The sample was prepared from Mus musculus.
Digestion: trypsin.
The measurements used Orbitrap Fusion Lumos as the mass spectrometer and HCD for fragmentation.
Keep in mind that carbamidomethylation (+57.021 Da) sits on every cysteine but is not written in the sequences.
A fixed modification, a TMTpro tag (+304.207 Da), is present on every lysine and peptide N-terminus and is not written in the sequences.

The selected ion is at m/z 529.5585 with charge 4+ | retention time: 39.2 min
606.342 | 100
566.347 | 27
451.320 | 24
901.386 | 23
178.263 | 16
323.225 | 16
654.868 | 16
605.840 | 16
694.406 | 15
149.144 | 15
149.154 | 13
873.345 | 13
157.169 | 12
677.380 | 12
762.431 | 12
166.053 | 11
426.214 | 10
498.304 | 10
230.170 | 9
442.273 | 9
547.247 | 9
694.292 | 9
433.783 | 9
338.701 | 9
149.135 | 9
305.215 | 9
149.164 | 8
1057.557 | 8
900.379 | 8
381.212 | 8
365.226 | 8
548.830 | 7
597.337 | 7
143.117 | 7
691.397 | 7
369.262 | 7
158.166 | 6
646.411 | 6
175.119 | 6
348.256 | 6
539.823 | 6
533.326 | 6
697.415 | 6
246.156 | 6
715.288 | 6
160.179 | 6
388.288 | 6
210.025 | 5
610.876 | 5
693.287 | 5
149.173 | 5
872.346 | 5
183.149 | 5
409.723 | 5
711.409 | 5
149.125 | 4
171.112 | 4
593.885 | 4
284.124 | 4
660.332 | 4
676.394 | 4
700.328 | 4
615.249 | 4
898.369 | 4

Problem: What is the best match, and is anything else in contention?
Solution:
* KEETDPLQDK 0.99

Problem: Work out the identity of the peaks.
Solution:
| m/z | ion |
|---|---|
| 606.342 | b5++ |
| 566.347 | y2 |
| 451.320 | y1 |
| 654.868 | b6++ |
| 694.406 | y3 |
| 677.380 | y3-NH3 |
| 498.304 | b3++ |
| 433.783 | b2++ |
| 338.701 | y3-H2O++ |
| 305.215 | tag ion |
| 548.830 | b4++ |
| 597.337 | b5-H2O++ |
| 369.262 | b1++ |
| 539.823 | b4-H2O++ |
| 711.409 | b7++ |
| 676.394 | y3-H2O |